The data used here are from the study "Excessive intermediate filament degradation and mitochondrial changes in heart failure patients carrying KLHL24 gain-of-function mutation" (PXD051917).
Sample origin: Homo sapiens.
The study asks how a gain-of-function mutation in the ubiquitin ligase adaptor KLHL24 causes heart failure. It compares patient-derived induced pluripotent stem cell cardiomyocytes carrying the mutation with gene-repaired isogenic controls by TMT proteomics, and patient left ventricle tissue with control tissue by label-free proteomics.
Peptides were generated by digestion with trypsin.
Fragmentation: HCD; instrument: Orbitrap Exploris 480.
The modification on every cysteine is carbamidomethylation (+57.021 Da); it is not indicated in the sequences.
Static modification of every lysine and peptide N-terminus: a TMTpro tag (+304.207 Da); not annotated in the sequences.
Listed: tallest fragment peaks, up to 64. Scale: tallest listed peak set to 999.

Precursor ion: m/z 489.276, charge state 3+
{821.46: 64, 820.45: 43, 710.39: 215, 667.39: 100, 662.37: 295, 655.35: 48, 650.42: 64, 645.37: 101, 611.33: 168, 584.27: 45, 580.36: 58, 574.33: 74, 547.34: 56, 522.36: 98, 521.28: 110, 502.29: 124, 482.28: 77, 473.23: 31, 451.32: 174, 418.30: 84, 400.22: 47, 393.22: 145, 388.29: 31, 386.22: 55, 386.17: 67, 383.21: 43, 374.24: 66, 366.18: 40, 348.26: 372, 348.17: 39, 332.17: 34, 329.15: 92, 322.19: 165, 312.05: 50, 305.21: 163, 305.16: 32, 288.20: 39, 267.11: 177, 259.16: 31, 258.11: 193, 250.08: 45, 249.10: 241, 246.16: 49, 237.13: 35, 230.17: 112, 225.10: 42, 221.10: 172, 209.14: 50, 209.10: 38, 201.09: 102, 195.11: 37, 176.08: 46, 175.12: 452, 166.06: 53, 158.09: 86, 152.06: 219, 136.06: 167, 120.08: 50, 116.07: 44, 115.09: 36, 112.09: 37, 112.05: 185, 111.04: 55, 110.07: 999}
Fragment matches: y1 +K (451.32), y2 +E (580.36), y3 +S (667.39), b1 +L (418.30), b2 +E (547.34), b3 +D (662.37), b4++ +H (400.22), Imm-H (110.07), cleaved tag (305.21)
Putative IDs:
* LEDHSEK (prob. 0.99)
Theoretical neutral mass: 1464.8070 Da; Matched intensity: 27%; Cleavages seen: 6 of 6; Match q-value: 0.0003; Protein: Ecto-ADP-ribosyltransferase 3 (ART3, Q13508); Position in protein: 289-295; Taxon: Homo sapiens; Precursor neutral mass: 1464.806 Da; Order not fixed by the main ion series: none